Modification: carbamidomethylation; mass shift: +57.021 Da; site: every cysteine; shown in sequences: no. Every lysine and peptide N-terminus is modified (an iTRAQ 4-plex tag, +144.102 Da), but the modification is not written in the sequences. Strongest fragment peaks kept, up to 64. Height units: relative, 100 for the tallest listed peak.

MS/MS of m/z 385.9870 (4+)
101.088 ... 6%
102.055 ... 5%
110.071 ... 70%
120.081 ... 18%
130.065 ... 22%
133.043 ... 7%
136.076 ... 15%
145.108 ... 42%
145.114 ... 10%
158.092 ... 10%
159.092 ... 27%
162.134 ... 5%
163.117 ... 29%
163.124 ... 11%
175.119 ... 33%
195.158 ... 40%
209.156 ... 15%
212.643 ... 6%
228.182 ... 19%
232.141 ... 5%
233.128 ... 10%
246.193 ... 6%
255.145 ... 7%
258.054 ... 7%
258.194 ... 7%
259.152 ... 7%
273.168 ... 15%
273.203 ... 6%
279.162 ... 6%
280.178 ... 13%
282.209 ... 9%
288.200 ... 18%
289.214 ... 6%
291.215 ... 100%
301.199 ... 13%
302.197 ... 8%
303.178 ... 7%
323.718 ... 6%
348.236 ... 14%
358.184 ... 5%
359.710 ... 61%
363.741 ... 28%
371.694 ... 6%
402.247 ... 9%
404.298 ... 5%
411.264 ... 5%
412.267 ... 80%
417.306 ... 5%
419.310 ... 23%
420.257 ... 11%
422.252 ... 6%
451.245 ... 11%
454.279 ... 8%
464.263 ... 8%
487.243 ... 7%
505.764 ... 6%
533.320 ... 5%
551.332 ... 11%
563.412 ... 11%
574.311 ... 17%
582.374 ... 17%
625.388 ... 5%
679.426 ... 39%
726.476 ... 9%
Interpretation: KWDPYKK - 0.99
Modified residues: only the fixed ones; Calculated monoisotopic mass: 1539.9261 Da; Error: -4.6 ppm; Cleavages seen: 6 of 6; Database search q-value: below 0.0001; Source protein: Fibrinogen beta chain (Fgb, Q8K0E8); Position in protein: 285-291; Observed mass: 1539.919 Da; Residues whose order the peaks leave open: none
Peak identities:
101.088 ... 6% none
102.055 ... 5% none
110.071 ... 70% none
120.081 ... 18% none
130.065 ... 22% none
133.043 ... 7% none
136.076 ... 15% immonium Y
145.108 ... 42% tag ion
145.114 ... 10% none
158.092 ... 10% none
159.092 ... 27% immonium W
162.134 ... 5% none
163.117 ... 29% none
163.124 ... 11% none
175.119 ... 33% none
195.158 ... 40% none
209.156 ... 15% b1++
212.643 ... 6% none
228.182 ... 19% none
232.141 ... 5% none
233.128 ... 10% none
246.193 ... 6% none
255.145 ... 7% none
258.054 ... 7% none
258.194 ... 7% none
259.152 ... 7% none
273.168 ... 15% none
273.203 ... 6% y1-H2O
279.162 ... 6% none
280.178 ... 13% none
282.209 ... 9% y2++
288.200 ... 18% none
289.214 ... 6% none
291.215 ... 100% y1
301.199 ... 13% none
302.197 ... 8% b2++
303.178 ... 7% none
323.718 ... 6% none
348.236 ... 14% none
358.184 ... 5% none
359.710 ... 61% b3++
363.741 ... 28% y3++
371.694 ... 6% none
402.247 ... 9% none
404.298 ... 5% none
411.264 ... 5% none
412.267 ... 80% y4++
417.306 ... 5% b1
419.310 ... 23% none
420.257 ... 11% none
422.252 ... 6% none
451.245 ... 11% none
454.279 ... 8% none
464.263 ... 8% none
487.243 ... 7% none
505.764 ... 6% none
533.320 ... 5% internal PYK
551.332 ... 11% none
563.412 ... 11% y2
574.311 ... 17% none
582.374 ... 17% none
625.388 ... 5% none
679.426 ... 39% none
726.476 ... 9% y3

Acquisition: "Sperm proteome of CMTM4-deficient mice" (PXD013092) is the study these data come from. organism=Mus musculus. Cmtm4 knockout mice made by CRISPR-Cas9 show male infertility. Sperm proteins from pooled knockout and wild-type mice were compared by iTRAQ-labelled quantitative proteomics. Sample conditions: material: sperm; itraq mix: Cmtm4 knockout and wild type. Digestion of the proteins employed trypsin. These spectra were measured on Q Exactive.